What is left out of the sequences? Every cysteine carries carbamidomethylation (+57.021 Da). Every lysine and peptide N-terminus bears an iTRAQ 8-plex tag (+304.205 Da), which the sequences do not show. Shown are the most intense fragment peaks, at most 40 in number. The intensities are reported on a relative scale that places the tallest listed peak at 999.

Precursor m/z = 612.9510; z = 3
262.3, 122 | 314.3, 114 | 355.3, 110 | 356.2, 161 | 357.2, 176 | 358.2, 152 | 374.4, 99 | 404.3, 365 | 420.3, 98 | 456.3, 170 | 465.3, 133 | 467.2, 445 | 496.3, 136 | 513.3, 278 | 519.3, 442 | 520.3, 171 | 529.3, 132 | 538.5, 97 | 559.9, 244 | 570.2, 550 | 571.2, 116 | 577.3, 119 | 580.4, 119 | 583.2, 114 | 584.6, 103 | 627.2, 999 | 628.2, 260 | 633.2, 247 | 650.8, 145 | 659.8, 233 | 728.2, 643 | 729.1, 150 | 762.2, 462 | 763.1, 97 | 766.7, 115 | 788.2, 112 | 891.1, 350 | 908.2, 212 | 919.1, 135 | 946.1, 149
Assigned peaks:
262.3: y2
456.3: y4
513.3: y5
570.2: y6
627.2: y7
314.3: y7^2+
728.2: y8
538.5: y10^2+
659.8: y12^2+
404.3: b1
519.3: b2
633.2: b3
762.2: b4
891.1: b5
788.2: b12^2+
520.3: b2 isotope
571.2: y6 isotope
628.2: y7 isotope
729.1: y8 isotope
763.1: b4 isotope
First choice: VDNEEW[+31.9898]TGGGGHSR, probability 0.90
Mods: dioxidation on W6
Molecular formula: C68[13C]7H113N24[15N]O29
Calculated mass: 1835.8341 Da
Mass error: -1.6 ppm
Share of listed intensity explained: 66%
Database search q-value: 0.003
Source protein: Secretogranin-1 (Chgb, O35314)
Position in protein: 117-130
Neutral mass: 1835.831 Da
Stretches of unproven order: G11-H12, S13-R14

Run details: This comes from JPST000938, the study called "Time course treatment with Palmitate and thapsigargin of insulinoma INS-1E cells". Material from Rattus rattus was analysed. Experimental condition: material: INS-1E insulinoma cells; strain: INS-1E. Digested with trypsin. The instrument in this experiment was LTQ Orbitrap Velos; ions were fragmented by CID. Fragment tolerance: 0.5 m/z.